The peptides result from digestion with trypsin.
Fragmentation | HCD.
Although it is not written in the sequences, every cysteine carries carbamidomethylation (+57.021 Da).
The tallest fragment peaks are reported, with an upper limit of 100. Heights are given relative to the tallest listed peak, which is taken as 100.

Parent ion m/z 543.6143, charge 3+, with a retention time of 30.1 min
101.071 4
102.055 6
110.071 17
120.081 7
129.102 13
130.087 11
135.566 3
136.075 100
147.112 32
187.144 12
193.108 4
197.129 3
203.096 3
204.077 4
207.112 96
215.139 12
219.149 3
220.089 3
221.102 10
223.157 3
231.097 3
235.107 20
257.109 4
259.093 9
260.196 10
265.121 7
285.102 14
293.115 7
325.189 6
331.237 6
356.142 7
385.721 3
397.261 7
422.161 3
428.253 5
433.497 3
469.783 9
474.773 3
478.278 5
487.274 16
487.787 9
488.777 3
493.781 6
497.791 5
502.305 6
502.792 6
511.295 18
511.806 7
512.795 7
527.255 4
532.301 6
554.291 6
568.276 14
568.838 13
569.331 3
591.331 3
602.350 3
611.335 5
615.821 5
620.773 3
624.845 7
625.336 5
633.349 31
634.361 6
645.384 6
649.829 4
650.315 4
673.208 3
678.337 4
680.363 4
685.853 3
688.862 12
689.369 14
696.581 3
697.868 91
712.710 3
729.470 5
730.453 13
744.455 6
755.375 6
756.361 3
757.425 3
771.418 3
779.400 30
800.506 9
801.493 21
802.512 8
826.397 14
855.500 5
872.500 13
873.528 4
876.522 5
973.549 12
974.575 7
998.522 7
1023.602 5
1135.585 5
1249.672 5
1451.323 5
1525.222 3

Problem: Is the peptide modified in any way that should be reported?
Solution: None.

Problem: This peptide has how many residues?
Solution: Residues: 12.

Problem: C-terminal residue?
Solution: Residue: lysine (K).

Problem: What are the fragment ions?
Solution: 102.055 [Imm-E] | 110.071 [Imm-H] | 120.081 [Imm-F] | 129.102 [y1-H2O] | 130.087 [y1-NH3] | 136.075 [Imm-Y] | 147.112 [y1] | 207.112 [a2] | 231.097 [internal-EE-CO] | 235.107 [b2] | 259.093 [internal-EE] | 260.196 [y2] | 293.115 [internal-YE] | 633.349 [y9 2+] | 688.862 [y10-H2O 2+] | 689.369 [y10-H2O 2+ isotope] | 697.868 [y10 2+] | 779.400 [y11 2+]

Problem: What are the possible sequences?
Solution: AYEELFWRHHIK (prob. 99%)

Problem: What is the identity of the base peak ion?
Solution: The signal at m/z 136.075 is annotated Imm-Y: the immonium ion of tyrosine.